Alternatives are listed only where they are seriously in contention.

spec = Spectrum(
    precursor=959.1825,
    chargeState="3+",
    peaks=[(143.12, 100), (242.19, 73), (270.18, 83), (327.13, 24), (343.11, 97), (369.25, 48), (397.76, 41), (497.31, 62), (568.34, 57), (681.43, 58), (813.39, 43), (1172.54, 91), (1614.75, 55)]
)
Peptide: (+57.02)-IVVAGALLQAAVVPSSAVPFDFQAEYR
P(correct): 0.40
Neutral mass: 2874.526 Da
Identified fragments:
a1	143.12
a2	242.19
b2	270.18
b3	369.25
b5	497.31
b6	568.34
b7	681.43
y6	813.39
y9	1172.54

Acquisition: Organism(s): Rattus norvegicus. Experimental condition: method: nanoLC-MS/MS, data-dependent acquisition, label-free. The proteins underwent trypsin digestion.